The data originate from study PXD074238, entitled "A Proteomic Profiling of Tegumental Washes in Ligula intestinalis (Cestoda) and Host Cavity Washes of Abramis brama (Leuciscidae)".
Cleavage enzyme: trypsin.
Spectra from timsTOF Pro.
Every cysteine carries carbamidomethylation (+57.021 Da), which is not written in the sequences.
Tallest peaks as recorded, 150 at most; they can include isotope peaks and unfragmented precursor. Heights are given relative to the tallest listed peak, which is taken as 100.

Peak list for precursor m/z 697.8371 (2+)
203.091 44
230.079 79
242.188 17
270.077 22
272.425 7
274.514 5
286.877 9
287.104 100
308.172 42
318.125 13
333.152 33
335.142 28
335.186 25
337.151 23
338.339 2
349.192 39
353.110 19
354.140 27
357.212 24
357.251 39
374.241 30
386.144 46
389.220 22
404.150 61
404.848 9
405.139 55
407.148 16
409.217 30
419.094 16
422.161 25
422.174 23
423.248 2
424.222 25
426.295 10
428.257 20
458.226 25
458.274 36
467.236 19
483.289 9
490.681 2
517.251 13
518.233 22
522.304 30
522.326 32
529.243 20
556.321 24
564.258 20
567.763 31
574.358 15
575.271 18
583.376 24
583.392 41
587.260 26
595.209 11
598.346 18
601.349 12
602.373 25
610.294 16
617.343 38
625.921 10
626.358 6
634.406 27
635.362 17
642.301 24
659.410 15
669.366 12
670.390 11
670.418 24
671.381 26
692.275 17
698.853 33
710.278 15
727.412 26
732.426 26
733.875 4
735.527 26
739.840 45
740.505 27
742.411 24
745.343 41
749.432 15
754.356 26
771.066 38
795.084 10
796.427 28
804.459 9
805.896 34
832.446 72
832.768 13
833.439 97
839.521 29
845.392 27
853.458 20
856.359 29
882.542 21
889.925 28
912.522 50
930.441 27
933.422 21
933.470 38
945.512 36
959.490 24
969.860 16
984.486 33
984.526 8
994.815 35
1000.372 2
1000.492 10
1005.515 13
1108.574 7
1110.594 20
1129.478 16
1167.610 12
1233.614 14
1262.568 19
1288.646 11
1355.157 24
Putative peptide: DNGYIYFLFSR
Match confidence: 99%
Mods: none | Chemical formula: C67H91N15O18 | Precursor error: -5.0 ppm | Intensity explained: 15% | Bonds covered: 7 of 10 | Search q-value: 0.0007 | Order not shown by the fragments: D1-N2, F9-R11
Identified fragments: 230.079 -> b2+, 270.077 -> b3-NH3+, 287.104 -> b3+, 335.186 -> y5++, 409.217 -> y3+, 522.304 -> y4+, 669.366 -> y5+, 832.446 -> y6+, 856.359 -> b7-NH3+, 945.512 -> y7+, 1108.574 -> y8+